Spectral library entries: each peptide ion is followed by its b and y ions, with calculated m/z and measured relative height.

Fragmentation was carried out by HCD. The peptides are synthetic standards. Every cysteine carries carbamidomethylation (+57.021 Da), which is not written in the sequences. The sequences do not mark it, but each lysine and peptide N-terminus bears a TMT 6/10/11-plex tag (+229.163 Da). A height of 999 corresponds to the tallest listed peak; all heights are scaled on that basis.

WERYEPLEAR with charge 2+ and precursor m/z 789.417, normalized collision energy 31
175.119 380 y1
246.156 999 y2
416.250 40 b1
497.253 40 b5(2+)
517.275 100 y8(2+)
545.292 140 b2
581.796 10 y9(2+)
585.336 410 y5
602.322 30 b7(2+)
666.843 110 b8(2+)
701.393 70 b3
702.361 100 b9(2+)
714.378 50 y6
864.457 30 b4
877.441 100 y7
993.499 330 b5
1033.542 80 y8
1332.679 559 b8
1403.716 160 b9

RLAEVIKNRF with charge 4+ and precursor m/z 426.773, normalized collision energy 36
166.086 380 y1
193.639 509 b1(2+)
285.700 130 b3(2+)
322.187 50 y2
350.221 999 b4(2+)
397.248 230 y4(2+)
399.755 589 b5(2+)
423.620 589 b7(3+)
436.230 210 y3
453.790 539 y5(2+)
456.297 220 b6(2+)
461.634 729 b8(3+)
503.324 639 y6(2+)
567.845 519 y7(2+)
603.364 340 y8(2+)
634.926 80 b7(2+)
659.906 190 y9(2+)
699.435 260 b4
798.503 190 b5
911.588 90 b6

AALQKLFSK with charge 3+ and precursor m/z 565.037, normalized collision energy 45
301.207 809 b1
372.244 999 b2
376.276 400 y1
463.308 639 y2
485.328 699 b3
485.826 390 b5(2+)
540.863 90 y5(2+)
542.368 200 b6(2+)
604.892 80 y6(2+)
610.376 739 y3
613.387 569 b4
615.902 120 b7(2+)
659.418 50 b8(2+)
661.434 110 y7(2+)
696.953 120 y8(2+)
723.460 559 y4
970.645 50 b5
1080.718 60 y5

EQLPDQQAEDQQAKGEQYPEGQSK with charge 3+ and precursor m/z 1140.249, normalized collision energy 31
487.271 20 b2
600.355 40 b3
648.388 20 y4
812.435 30 b5
874.483 40 y6
1018.544 30 y14(2+)
1034.539 20 b14(2+)
1037.547 10 y7
1127.571 10 b16(2+)
1140.579 999 y16(2+)
1191.600 10 b17(2+)
1273.132 20 b18(2+)
1304.156 20 y19(2+)
1351.669 10 y10
1383.659 20 b10
1410.196 30 y21(2+)

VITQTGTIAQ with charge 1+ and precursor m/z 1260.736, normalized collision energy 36
147.076 20 y1
218.114 30 y2
329.239 999 b1
442.323 659 b2
543.370 420 b3
671.429 400 b4
772.477 200 b5
829.498 250 b6
930.546 380 b7
1043.630 80 b8
1114.667 60 b9

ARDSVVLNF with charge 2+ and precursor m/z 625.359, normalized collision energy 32
166.086 110 y1
280.129 220 y2
330.187 70 b4(2+)
379.722 90 b5(2+)
393.213 60 y3
429.256 450 b6(2+)
457.308 20 b2
485.798 619 b7(2+)
542.819 999 b8(2+)
572.335 130 b3
659.367 20 b4
758.436 150 b5
857.504 450 b6
949.510 20 y8
970.588 460 b7
1084.631 100 b8

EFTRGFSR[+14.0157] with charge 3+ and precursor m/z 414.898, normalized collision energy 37
189.135 589 y1
212.121 40 y3(2+)
276.167 390 y2
318.682 90 y5(2+)
359.213 999 b1
369.206 90 y6(2+)
382.219 140 b4(2+)
410.729 70 b5(2+)
423.235 200 y3
442.741 490 y7(2+)
480.257 959 y4
484.264 60 b6(2+)
506.281 509 b2
527.780 70 b7(2+)
607.329 130 b3

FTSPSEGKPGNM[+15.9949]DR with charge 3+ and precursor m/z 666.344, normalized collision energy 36
175.119 915 y1
290.146 96 y2
353.153 24 y6(2+)
377.239 337 b1
478.286 205 b2
560.293 156 y8(2+)
565.318 361 b3
608.246 24 y5
646.866 999 b8(2+)
705.298 156 y6
716.856 96 y11(2+)
723.903 60 b10(2+)
749.403 84 b5
760.372 48 y12(2+)
780.925 144 b11(2+)
810.896 96 y13(2+)
854.442 48 b12(2+)
878.446 205 b6
911.956 169 b13(2+)
935.467 60 b7
1119.578 24 y8
1292.725 24 b8
1432.705 12 y11
1620.785 48 y13

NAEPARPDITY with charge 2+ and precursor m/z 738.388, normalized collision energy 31
182.081 30 y1
283.129 60 y2
344.213 150 b1
415.250 110 b2
434.746 190 b6(2+)
483.272 10 b7(2+)
540.785 999 b8(2+)
544.293 500 b3
597.327 120 b9(2+)
608.293 50 y5
641.346 20 b4
647.851 110 b10(2+)
712.383 80 b5
764.394 20 y6
868.484 30 b6
932.484 340 y8
1061.526 60 y9
1080.564 20 b8
1132.563 100 y10

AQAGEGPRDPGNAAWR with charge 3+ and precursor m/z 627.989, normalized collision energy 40
175.119 400 y1
301.207 100 b1
361.198 40 y2
386.198 20 y7(2+)
429.266 160 b2
432.235 40 y3
498.775 60 b8(2+)
500.303 90 b3
503.272 40 y4
556.288 300 b9(2+)
557.324 160 b4
570.289 30 y10(2+)
598.800 270 y11(2+)
617.315 30 y5
633.325 80 b11(2+)
674.337 100 y6
686.367 250 b5
690.347 230 b12(2+)
691.832 20 y13(2+)
725.865 160 b13(2+)
727.350 30 y14(2+)
743.389 150 b6
761.384 160 b14(2+)
771.390 999 y7
791.379 40 y15(2+)
840.441 40 b7
854.424 60 b15(2+)
886.417 60 y8
1042.518 10 y9
1111.569 10 b9
1265.644 20 b11
1521.761 10 b14

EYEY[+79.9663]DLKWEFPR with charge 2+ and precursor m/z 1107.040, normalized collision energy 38
175.119 300 y1
272.172 529 y2
359.213 999 b1
419.240 699 y3
522.276 300 b2
548.283 250 y4
602.856 330 y7(2+)
651.319 420 b3
660.369 50 y8(2+)
734.362 410 y5
740.362 160 b7(2+)
781.884 80 y9(2+)
833.402 80 b8(2+)
897.923 170 b9(2+)
927.937 150 y11(2+)
971.457 140 b10(2+)
1009.375 539 b5
1019.984 80 b11(2+)
1091.620 140 y6
1122.459 50 b6
1204.704 509 y7
1319.731 70 y8
1479.717 50 b7